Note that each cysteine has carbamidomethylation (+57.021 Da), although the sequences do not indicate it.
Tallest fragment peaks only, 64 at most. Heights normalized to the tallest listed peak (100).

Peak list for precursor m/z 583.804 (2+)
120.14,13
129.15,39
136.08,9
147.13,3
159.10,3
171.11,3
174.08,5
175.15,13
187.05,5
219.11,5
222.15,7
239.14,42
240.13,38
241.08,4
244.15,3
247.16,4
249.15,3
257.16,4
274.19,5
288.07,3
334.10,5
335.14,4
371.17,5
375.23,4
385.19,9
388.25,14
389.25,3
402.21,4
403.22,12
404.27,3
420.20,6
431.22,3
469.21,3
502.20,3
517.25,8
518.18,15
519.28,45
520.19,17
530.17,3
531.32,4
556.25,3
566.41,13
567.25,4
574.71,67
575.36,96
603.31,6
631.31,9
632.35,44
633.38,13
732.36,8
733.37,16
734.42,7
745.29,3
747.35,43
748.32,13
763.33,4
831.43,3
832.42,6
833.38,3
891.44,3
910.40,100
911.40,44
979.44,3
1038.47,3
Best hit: QKYDIMNVR - 99%
Elemental formula: C50H83N15O15S | Theoretical neutral mass: 1165.5914 Da | Share of listed intensity explained: 60% | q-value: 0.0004 | Source protein: Isoform 4 of Troponin T, fast skeletal muscle (TNNT3, P45378-4) | Organism: Homo sapiens | Neutral mass: 1165.593 Da
Matched peaks: 136.08 Y immonium, 175.15 y1, 239.14 b2-H2O, 274.19 y2, 371.17 y3-NH3, 388.25 y3, 389.25 y3 13C, 402.21 b3-H2O, 403.22 b3-NH3, 404.27 b3-NH3 13C, 420.20 b3, 502.20 y4-NH3, 517.25 b4-H2O, 518.18 b4-NH3, 519.28 y4, 520.19 y4 13C, 574.71 precursor-H2O++, 631.31 b5-NH3, 632.35 y5, 633.38 y5 13C, 747.35 y6, 748.32 y6 13C, 910.40 y7, 911.40 y7 13C, 1038.47 y8

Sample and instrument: The sample originates from Homo sapiens. Experimental condition: material: skeletal muscle biopsy; clinical group: healthy (no neuromuscular disorder); extract: whole tissue protein lysate, tryptic digest. The digest was prepared with trypsin. The spectra come from Orbitrap Fusion Lumos, and fragmentation was by HCD. Expect fragment mass errors of up to 0.5 m/z.